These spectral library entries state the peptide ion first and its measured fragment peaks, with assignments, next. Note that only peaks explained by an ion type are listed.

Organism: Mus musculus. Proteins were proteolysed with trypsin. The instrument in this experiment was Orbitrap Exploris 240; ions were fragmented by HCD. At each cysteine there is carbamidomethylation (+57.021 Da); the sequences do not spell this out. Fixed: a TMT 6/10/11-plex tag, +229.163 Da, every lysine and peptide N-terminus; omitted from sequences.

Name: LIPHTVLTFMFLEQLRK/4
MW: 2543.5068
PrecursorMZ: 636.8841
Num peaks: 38
110.071 32 H immonium
120.081 20 F immonium
173.128 11 internal-TV-CO
201.123 11 internal-TV
230.170 18 tag ion
235.118 11 internal-PH
279.116 5 internal-FM
315.259 6 a1
343.254 17 b1
345.728 42 b4(2+)
376.275 23 y1
387.246 64 b5-H2O(2+)
396.252 42 b5(2+)
436.782 9 b6-H2O(2+)
456.338 100 b2
508.327 6 y6(2+)
515.350 6 y2-NH3
543.846 10 b8-H2O(2+)
553.390 16 b3
581.860 13 y7(2+)
617.380 4 b9-H2O(2+)
628.434 5 y3-NH3
632.630 8 parent-NH3(4+)
632.883 9 parent-NH3(4+) M+1
647.380 23 y8(2+)
690.448 8 b4
720.913 30 y9(2+)
756.492 5 y4-NH3
771.437 47 y10(2+)
773.518 5 y4
827.980 43 y11(2+)
877.513 15 y12(2+)
885.534 6 y5-NH3
902.561 6 y5
928.038 11 y13(2+)
1015.645 7 y6
1162.715 11 y7
1293.750 8 y8
Conf.: very strong

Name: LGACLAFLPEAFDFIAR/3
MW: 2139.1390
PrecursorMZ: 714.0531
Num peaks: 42
120.080 91 F immonium
133.042 5 C(cam) immonium
175.118 14 y1
199.107 14 internal-PE-CO
227.102 18 internal-PE
229.129 2 y2-NH3
230.169 6 tag ion
246.155 3 y2
263.102 2 internal-FD
298.139 11 internal-PEA
315.258 2 a1
334.138 3 internal-AFD
343.253 4 b1
359.239 2 y3
400.274 3 b2
410.169 2 internal-FDF
443.317 2 a3
445.206 2 internal-PEAF
471.311 11 b3
506.307 36 y4
533.270 6 y9(2+)
560.233 7 internal-PEAFD
603.348 7 a4
621.333 8 y5
631.341 56 b4
707.301 4 internal-PEAFDF
716.430 10 a5
744.425 46 b5
768.400 14 y6
787.467 10 a6
815.462 100 b6
839.438 31 y7
934.536 12 a7
950.470 3 y8-H2O
962.530 40 b7
968.481 18 y8
1047.521 2 y9-H2O
1048.513 3 y9-NH3
1065.533 90 y9
1075.613 6 b8
1178.615 6 y10
1325.683 5 y11
Conf.: very strong

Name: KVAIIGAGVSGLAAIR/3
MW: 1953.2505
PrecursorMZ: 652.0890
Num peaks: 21
175.119 43 y1
230.169 78 tag ion
294.217 15 b1(2+)
343.751 25 b2(2+)
379.270 100 b3(2+)
435.812 71 b4(2+)
492.353 28 b5(2+)
520.864 38 b6(2+)
556.383 21 b7(2+)
584.893 38 b8(2+)
587.427 18 b1
687.414 38 y7
697.449 14 b11-H2O(2+)
706.452 14 b11(2+)
757.534 15 b3
843.503 29 y9
870.616 14 b4
914.539 17 y10
971.561 79 y11
1084.645 39 y12
1197.732 14 y13
Conf.: very strong

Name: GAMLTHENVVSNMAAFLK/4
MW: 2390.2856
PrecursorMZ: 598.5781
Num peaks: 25
110.071 11 H immonium
120.081 65 F immonium
230.169 22 tag ion
301.150 6 internal-VSN
376.275 100 y1
420.733 7 b6(2+)
485.254 16 b7(2+)
489.359 58 y2
542.276 65 b8(2+)
582.802 5 b9-H2O(2+)
591.810 60 b9(2+)
619.402 8 y3-NH3
636.427 32 y3
641.344 28 b10(2+)
675.854 23 b11-H2O(2+)
684.860 8 b11(2+)
690.439 12 y4-NH3
703.399 9 b5
707.465 23 y4
732.876 17 b12-H2O(2+)
733.377 18 b12-H2O(2+) M+1
741.882 19 b12(2+)
761.474 8 y5-NH3
778.503 6 y5
807.402 10 b13(2+)
Conf.: very strong

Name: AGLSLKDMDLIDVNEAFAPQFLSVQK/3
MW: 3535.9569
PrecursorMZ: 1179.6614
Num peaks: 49
120.081 6 F immonium
226.118 27 internal-PQ
230.170 35 tag ion
244.092 4 internal-NE
301.207 8 b1
315.129 5 internal-NEA
373.186 19 internal-PQF
376.275 32 y1
471.312 7 b3
486.271 6 internal-PQFL
487.307 6 y2-NH3
504.334 43 y2
514.846 6 b6(2+)
558.345 7 b4
572.360 38 b7(2+)
588.351 7 y8(2+)
603.402 20 y3
690.434 55 y4
695.393 78 b9(2+)
751.935 29 b10(2+)
803.518 26 y5
808.477 24 b11(2+)
865.990 100 b12(2+)
915.525 24 b13(2+)
950.586 28 y6
972.546 29 b14(2+)
1028.558 5 b15-NH3(2+)
1028.685 4 b6
1037.067 36 b15(2+)
1037.568 53 b15(2+) M+1
1061.622 4 y7-NH3
1064.074 6 b16-NH3(2+)
1064.577 9 b16-NH3(2+) M+1
1072.586 25 b16(2+)
1073.087 40 b16(2+) M+1
1078.645 6 y7
1143.714 9 b7
1146.120 7 b17(2+)
1146.620 14 b17(2+) M+1
1158.678 5 y8-NH3
1175.698 83 y8
1181.635 5 b18(2+)
1246.733 19 y9
1389.780 13 b9
1393.800 10 y10
1464.840 5 y11
1465.842 6 y11 M+1
1502.862 7 b10
1730.974 9 b12
Conf.: very strong